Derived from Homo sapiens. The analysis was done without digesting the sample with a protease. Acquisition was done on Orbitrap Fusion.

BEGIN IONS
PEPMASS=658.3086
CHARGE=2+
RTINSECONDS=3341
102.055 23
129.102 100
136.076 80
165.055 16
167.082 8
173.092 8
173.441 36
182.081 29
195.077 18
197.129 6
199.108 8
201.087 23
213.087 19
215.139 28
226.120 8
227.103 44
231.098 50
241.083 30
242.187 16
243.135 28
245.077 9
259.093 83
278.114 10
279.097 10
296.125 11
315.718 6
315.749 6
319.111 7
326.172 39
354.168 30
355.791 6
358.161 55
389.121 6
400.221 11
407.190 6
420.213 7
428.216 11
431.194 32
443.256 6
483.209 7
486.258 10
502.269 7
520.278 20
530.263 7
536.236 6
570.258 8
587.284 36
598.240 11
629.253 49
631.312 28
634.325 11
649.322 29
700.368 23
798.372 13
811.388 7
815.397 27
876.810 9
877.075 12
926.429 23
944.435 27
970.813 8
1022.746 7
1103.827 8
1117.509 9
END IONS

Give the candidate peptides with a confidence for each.
EEIEDLKYNY
Conf.: firm

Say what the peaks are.
102.055 a1, 136.076 imm. Y, 182.081 y1, 215.139 internal EI-CO, 231.098 a2, 241.083 b2-H2O, 242.187 internal LK, 243.135 internal EI, 245.077 internal ED, 259.093 b2, 278.114 y2-H2O, 279.097 y2-NH3, 296.125 y2, 354.168 b3-H2O, 358.161 internal IED, 420.213 b7-H2O++, 483.209 b4-H2O, 486.258 internal EDLK, 520.278 internal DLKY, 570.258 y4-NH3, 587.284 y4, 598.240 b5-H2O, 700.368 y5, 798.372 y6-NH3, 815.397 y6, 926.429 y7-H2O, 944.435 y7, 1117.509 b9-NH3

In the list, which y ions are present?
y1, y2, y4, y5, y6 and y7.

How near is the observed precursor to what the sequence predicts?
+3.6 ppm, based on a calculated m/z of 658.3063.